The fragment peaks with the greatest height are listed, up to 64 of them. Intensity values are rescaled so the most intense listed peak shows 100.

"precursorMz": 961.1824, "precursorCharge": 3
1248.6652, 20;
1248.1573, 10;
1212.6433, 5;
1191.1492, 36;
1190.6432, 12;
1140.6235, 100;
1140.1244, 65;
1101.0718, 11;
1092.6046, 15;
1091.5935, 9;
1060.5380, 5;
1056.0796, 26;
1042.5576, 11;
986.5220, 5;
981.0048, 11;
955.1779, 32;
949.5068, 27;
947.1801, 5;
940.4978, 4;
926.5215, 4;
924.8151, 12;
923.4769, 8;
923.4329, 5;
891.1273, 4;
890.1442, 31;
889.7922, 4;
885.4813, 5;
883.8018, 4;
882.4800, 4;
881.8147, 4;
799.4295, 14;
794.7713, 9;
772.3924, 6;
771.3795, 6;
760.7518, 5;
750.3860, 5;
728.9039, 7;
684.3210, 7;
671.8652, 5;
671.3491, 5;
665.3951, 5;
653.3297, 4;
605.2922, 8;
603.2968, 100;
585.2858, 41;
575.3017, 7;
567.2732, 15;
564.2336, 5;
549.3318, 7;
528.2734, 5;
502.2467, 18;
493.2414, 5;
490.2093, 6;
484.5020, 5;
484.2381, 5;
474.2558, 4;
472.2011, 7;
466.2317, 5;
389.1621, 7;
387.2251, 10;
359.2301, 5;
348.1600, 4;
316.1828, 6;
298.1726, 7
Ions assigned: 298.17 -> b3-H2O | 316.18 -> b3 | 359.23 -> a4 | 387.23 -> b4 | 389.16 -> int(TTAD) | 474.26 -> a5 | 484.24 -> b5-H2O | 502.25 -> b5 | 575.30 -> a6 | 585.29 -> b6-H2O | 603.30 -> b6 | 671.35 -> y12^2 | 771.38 -> b8 | 799.43 -> y8 | 955.18 -> precursor-H2O^3 | 1056.08 -> y19^2 | 1091.59 -> y20^2 | 1140.12 -> y21^2 | 1140.62 -> y21^2 13C | 1190.64 -> y22^2 | 1248.16 -> y23^2 | 1248.67 -> y23^2 13C
Best candidate: ITTADTPAPYSPVLLKDWLPNAGDVVK
Confidence in the match: good, 90%
Mods: none | Chemical formula: C133H209N31O40 | Matched intensity: 59% | Residues the ladder does not order: I1-T3, P9-L15, K16-L19, P20-K27

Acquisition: The biological source of the sample is Flavobacterium sp. F52. Recorded for this sample: strain: DSM2064 (UW101); material: whole cells; medium: minimal A medium with glucose. Proteolysis was carried out with trypsin. Note that the instrument was Orbitrap Fusion.